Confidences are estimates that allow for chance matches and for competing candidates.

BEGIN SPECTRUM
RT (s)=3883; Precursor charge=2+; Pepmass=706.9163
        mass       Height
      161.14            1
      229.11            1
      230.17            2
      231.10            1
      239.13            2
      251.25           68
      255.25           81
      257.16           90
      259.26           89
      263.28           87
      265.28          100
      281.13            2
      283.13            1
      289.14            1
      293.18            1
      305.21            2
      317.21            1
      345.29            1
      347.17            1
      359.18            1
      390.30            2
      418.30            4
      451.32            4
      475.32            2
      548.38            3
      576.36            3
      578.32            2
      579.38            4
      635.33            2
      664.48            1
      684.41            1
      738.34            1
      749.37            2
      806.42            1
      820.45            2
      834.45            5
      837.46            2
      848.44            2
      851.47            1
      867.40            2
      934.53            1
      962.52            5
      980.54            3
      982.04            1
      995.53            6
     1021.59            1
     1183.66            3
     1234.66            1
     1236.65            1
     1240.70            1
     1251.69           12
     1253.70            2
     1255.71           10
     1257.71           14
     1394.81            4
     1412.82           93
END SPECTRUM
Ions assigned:
305.21,whole tag
390.30,a(1)
418.30,b(1)
451.32,y(1)
475.32,b(2)
548.38,a(3)
576.36,b(3)
579.38,y(2)
820.45,y(4)-NH3
834.45,b(5)
837.46,y(4)
962.52,b(6)
995.53,y(6)
1412.82,precursor
Proposed peptide: (tmtpro)-LGTEEQK(tmtpro)
P(correct): 90%
Could also be: none in contention
Formula: C49[13C]14H107N11[15N]4O20
Calculated monoisotopic mass: 1411.8168 Da
Error: +0.9 ppm
Intensity explained: 18%
Bonds covered: 5 of 6

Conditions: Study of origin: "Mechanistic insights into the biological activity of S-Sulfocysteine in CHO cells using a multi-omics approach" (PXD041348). Species sampled: Cricetulus griseus. Cell pellets lysed in RIPA, reduced/alkylated, on-bead trypsin digestion (KingFisher), TMTpro 16plex labeling, mixed, high-pH reversed-phase fractionation; nanoLC on Aurora C18 column with timsTOF Pro in DDA-PASEF positive mode. Experimental condition: run type: fraction series; strain: CHO-K1 GS; material: cells; extract: tryptic peptides, high pH reversed-phase fraction; fraction: fraction 2. Digestion was done with trypsin. Measured on timsTOF Pro.